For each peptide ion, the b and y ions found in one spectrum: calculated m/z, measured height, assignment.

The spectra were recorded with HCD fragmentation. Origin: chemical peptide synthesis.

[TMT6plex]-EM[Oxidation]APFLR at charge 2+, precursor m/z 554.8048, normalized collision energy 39
  175.12=100 = y1
  288.20=11 = y2
  359.21=31 = b1
  435.27=2 = y3
  506.25=10 = b2
  532.32=16 = y4
  577.29=27 = b3
  603.36=20 = y5
  674.34=2 = b4
  750.40=2 = y6
  821.41=16 = b5
  934.49=3 = b6

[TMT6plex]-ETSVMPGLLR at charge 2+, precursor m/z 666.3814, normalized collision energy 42
  175.12=100 = y1
  288.20=9 = y2
  359.21=45 = b1
  460.26=23 = b2
  547.29=57 = b3
  555.36=28 = y5
  646.36=88 = b4
  686.40=13 = y6
  777.40=58 = b5
  785.47=5 = y7
  872.50=12 = y8
  931.48=27 = b7
  973.55=20 = y9
  1044.56=4 = b8
  1157.64=5 = b9

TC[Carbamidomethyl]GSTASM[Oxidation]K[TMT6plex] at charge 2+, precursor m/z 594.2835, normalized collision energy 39
  262.09=86 = b2
  319.11=35 = b3
  341.19=5 = y4^2
  376.28=62 = y1
  406.14=10 = b4
  523.31=36 = y2
  610.34=100 = y3
  681.38=65 = y4
  782.43=42 = y5
  869.46=19 = y6
  926.48=57 = y7

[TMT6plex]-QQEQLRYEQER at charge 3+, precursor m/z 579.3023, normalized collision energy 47
  175.12=100 = y1
  304.16=11 = y2
  358.23=61 = b1
  432.22=27 = y3
  440.72=1 = y6^2
  486.29=46 = b2
  506.79=11 = b6^2
  561.26=18 = y4
  615.33=30 = b3
  625.81=2 = y9^2
  652.84=8 = b8^2
  689.84=3 = y10^2
  716.87=2 = b9^2
  724.33=28 = y5
  743.39=15 = b4
  781.39=4 = b10^2
  856.47=4 = b5
  1121.57=1 = y8
  1378.67=1 = y10

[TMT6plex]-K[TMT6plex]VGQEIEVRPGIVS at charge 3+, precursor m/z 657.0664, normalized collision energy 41
  106.05=3 = y1
  205.12=10 = y2
  294.22=40 = b1^2
  343.75=14 = b2^2
  372.26=20 = b3^2
  436.29=38 = b4^2
  472.28=15 = y5
  500.81=100 = b5^2
  557.36=36 = b6^2
  587.43=17 = b1
  621.88=80 = b7^2
  628.38=15 = y6
  671.41=19 = b8^2
  727.45=44 = y7
  743.52=3 = b3
  749.46=2 = b9^2
  826.50=3 = b11^2
  856.49=11 = y8
  871.58=4 = b4
  969.57=13 = y9
  1000.62=7 = b5
  1098.62=7 = y10
  1113.70=3 = b6
  1226.67=3 = y11
  1242.75=4 = b7
  1283.70=13 = y12
  1382.76=11 = y13

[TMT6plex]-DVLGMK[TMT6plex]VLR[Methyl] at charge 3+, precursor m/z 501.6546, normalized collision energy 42
  189.13=100 = y1
  302.22=9 = y2
  345.20=51 = b1
  401.29=5 = y3
  444.27=39 = b2
  473.81=6 = y6^2
  530.35=10 = y7^2
  551.84=49 = b6^2
  557.35=16 = b3
  579.88=11 = y8^2
  601.37=17 = b7^2
  614.37=25 = b4
  657.91=5 = b8^2
  745.41=9 = b5
  889.59=1 = y5
  1059.69=2 = y7

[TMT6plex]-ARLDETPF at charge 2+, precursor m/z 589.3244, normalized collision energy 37
  263.14=90 = y2
  301.21=3 = b1
  343.21=100 = b4^2
  364.19=4 = y3
  407.73=34 = b5^2
  457.31=4 = b2
  458.26=25 = b6^2
  506.78=7 = b7^2
  685.42=23 = b4
  814.46=26 = b5
  877.44=3 = y7
  915.51=20 = b6

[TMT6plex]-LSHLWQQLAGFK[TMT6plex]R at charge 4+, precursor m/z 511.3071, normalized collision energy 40
  175.12=21 = y1
  284.18=42 = b3^2
  340.23=2 = y3^2
  340.72=7 = b4^2
  343.25=30 = b1
  368.74=6 = y4^2
  404.26=13 = y5^2
  430.29=83 = b2
  433.76=4 = b5^2
  460.80=21 = y6^2
  497.79=9 = b6^2
  524.83=35 = y7^2
  532.38=1 = y2
  561.82=4 = b7^2
  567.35=100 = b3
  588.86=64 = y8^2
  679.45=2 = y3
  680.43=23 = b4
  681.90=52 = y9^2
  682.39=41 = b10^2
  736.47=7 = y4
  738.44=9 = y10^2
  807.50=9 = y5
  866.51=3 = b5
  920.59=5 = y6
  1048.65=4 = y7